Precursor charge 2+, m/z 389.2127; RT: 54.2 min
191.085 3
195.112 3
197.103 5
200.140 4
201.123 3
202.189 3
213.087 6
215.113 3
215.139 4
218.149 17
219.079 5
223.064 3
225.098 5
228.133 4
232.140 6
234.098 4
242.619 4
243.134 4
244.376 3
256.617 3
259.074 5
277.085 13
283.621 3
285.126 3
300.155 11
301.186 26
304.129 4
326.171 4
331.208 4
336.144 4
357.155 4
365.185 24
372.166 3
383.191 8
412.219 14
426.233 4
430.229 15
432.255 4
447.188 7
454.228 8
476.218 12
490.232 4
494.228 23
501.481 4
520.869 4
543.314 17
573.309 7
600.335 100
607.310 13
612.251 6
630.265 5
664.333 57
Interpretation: LGLEM(+15.99)AK - confident
Modified residues: oxidation on M5; Chemical formula: C33H60N8O11S; Monoisotopic mass: 776.4102 Da; Bond coverage: 5 of 6; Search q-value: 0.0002; From protein: Carbamoyl-phosphate synthase, medium subunit (carB1, Q8KBW0); Taxon: Chlorobaculum tepidum; Observed mass: 776.411 Da
Interpreted peaks:
y2-H2O	200.140
y2-NH3	201.123
y2	218.149
internal GLE	300.155
y3-CH4SO	301.186
y3	365.185
y4-CH4SO	430.229
internal GLEM(+15.99)	447.188
y4-H2O	476.218
y4	494.228
y5-CH4SO	543.314
y6-CH4SO	600.335
y5	607.310
y6	664.333

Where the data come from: Organism(s): Chlorobaculum tepidum TLS. Recorded for this sample: material: whole cell lysate; time: 40 hours post incubation. The digest was prepared with trypsin. Which fragmentation method? HCD.